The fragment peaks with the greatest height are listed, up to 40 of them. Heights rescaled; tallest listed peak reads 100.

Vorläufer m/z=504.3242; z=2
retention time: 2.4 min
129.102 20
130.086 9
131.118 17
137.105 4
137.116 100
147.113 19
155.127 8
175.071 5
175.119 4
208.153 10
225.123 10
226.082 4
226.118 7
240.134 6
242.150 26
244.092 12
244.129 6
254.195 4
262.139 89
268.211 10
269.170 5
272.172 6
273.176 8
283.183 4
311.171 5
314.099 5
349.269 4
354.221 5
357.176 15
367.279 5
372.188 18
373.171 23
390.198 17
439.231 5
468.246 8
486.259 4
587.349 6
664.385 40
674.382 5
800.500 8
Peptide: AK(+8)K(+8)PAAAAGAK(+8)
Confidence: 70%
Other contenders: something else (30%)
Observed mass: 1006.634 Da
Peak labels:
ion	m/z
y1-H2O+	137.116
y1+	155.127
b2+	208.153
y6-NH3++	240.134
y3+	283.183
y4+	354.221
y8+	664.385
y9+	800.500

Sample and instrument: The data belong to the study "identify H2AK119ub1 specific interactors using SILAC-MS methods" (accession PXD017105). Origin (species): Homo sapiens. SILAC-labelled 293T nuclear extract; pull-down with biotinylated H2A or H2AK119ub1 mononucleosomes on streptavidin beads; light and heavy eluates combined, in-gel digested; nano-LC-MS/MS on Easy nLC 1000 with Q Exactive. Digestion enzyme: trypsin. Acquisition: HCD on Q Exactive.